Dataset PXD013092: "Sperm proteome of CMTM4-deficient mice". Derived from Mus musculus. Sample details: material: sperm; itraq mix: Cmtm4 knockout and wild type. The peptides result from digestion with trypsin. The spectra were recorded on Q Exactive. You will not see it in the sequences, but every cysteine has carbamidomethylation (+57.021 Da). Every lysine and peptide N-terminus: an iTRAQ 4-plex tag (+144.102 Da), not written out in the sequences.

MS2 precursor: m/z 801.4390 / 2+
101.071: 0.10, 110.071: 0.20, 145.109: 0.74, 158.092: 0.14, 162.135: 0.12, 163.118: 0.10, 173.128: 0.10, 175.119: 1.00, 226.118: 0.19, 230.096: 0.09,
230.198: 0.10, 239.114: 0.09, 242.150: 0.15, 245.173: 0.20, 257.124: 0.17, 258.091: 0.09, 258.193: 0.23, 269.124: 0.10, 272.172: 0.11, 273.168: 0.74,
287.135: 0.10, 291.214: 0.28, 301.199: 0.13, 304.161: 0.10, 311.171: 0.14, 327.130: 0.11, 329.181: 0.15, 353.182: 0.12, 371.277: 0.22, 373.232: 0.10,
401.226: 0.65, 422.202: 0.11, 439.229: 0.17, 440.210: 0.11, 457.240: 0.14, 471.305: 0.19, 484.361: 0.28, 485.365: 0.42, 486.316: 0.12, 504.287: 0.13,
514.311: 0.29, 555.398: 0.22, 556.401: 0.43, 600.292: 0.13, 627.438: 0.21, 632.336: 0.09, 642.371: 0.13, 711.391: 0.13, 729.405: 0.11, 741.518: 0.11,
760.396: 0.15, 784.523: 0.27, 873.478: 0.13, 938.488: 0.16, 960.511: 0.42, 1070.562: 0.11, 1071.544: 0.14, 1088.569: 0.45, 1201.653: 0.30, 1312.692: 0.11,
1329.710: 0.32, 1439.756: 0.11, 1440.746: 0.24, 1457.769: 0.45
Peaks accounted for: y1+ 175.119, y2+ 304.161, y5+ 632.336, y6+ 760.396, y7+ 873.478, y8+ 960.511, y9+ 1088.569, y10+ 1201.653, y11+ 1329.710, b1+ 273.168, b2+ 401.226, b3+ 514.311, b4+ 642.371, b5+ 729.405, y1-NH3+ 158.092, y2-NH3+ 287.135, y9-H2O+ 1070.562, y9-NH3+ 1071.544, y11-NH3+ 1312.692, b5-H2O+ 711.391, a1+ 245.173, a2+ 373.232, a3+ 486.316, internal QI 242.150, internal QQ 257.124, internal IQS-H2O 311.171, internal IQS 329.181, internal QIQS 457.240, imm. Q 101.071, cleaved tag 145.109
First choice: QQIQSIQQSIER (99%)
Molecular formula: C64[13C]3H116N21[15N]O23 | Mass error: -1.3 ppm | Bonds covered: 9 of 11 | Taxon: Mus musculus | Neutral mass: 1600.863 Da | Order taken from the database: Q8-I10